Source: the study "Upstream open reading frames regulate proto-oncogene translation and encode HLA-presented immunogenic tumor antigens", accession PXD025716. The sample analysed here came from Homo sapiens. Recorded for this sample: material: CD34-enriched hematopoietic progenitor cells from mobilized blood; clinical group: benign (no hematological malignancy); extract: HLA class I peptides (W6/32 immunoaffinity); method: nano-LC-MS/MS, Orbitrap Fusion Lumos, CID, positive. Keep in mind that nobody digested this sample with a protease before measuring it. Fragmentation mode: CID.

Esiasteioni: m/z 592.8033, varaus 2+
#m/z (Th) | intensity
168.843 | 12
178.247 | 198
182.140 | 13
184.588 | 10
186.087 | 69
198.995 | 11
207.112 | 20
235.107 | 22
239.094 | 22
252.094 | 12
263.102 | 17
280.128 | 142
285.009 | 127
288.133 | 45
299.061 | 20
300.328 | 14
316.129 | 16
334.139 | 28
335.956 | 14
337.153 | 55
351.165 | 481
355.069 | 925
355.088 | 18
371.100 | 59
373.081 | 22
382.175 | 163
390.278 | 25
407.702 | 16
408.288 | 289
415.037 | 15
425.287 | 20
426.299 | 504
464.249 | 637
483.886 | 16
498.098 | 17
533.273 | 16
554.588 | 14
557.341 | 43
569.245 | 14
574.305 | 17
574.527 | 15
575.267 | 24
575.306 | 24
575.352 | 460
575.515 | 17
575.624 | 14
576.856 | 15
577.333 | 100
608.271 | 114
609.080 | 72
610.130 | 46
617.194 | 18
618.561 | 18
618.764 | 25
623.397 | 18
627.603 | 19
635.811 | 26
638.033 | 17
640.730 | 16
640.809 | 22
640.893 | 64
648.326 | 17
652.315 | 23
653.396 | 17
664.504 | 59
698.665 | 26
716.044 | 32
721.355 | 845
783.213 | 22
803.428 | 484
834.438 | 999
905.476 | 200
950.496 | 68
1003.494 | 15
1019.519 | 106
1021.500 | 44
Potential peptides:
* AYFPELIANF [99%]
Formula: C59H81N11O15; Calculated mass: 1183.5914 Da; Mass error: +0.6 ppm; Share of listed intensity explained: 54%; Backbone bonds with an ion: 7 of 9; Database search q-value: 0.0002; Protein: Mitochondrial outer membrane protein SLC25A46 (SLC25A46, Q96AG3); Residues: 312-321; Protein's organism: Homo sapiens; Stretches of unproven order: A1-Y2, P4-E5
Fragment annotation: [(834.438, "b7"), (721.355, "b6"), (464.249, "y4"), (803.428, "y7"), (351.165, "y3"), (905.476, "b8"), (382.175, "b3"), (280.128, "y2"), (608.271, "b5"), (1019.519, "b9"), (577.333, "y5"), (186.087, "internal AN"), (950.496, "y8"), (334.139, "y3-NH3"), (235.107, "b2"), (207.112, "a2"), (263.102, "y2-NH3")]